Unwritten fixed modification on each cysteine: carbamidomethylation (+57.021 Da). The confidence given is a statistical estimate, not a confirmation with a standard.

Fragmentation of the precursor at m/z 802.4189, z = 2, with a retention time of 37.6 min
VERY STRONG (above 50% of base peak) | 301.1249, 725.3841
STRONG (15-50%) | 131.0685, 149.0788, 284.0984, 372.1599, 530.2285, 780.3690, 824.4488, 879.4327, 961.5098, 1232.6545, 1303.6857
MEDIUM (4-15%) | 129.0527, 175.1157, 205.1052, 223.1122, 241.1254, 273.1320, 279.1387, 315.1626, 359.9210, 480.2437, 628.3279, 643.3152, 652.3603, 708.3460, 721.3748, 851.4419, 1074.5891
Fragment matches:
175.1157 y1
628.3279 y6
725.3841 y7
824.4488 y8
961.5098 y9
1074.5891 y10
1232.6545 y12
1303.6857 y13
301.1249 b2
372.1599 b3
530.2285 b5
643.3152 b6
780.3690 b7
879.4327 b8
708.3460 y7-NH3
273.1320 a2
851.4419 a8
Suggested sequence: YHASAIHVPGPEVAR - confident, 99%
Mods: none | Elemental formula: C72H110N22O20 | Precursor error: -2.1 ppm | Intensity explained: 72% | Bond coverage: 8 of 14 | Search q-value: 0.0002 | Precursor neutral mass: 1602.823 Da | Residues whose order the peaks leave open: Y1-H2, S4-A5, G10-A14

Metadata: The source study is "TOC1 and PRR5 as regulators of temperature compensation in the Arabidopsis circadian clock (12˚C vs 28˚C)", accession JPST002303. Origin (species): Arabidopsis thaliana. The study asks how the Arabidopsis circadian clock keeps a period near 24 h across ambient temperatures, focusing on the clock proteins TOC1 and PRR5 and their temperature-dependent degradation by the E3 ligase LKP2. These proteomics runs compare plants at 12 °C and 28 °C. Proteolysis was carried out with trypsin. Acquisition details: instrument Orbitrap Exploris 480, fragmentation HCD.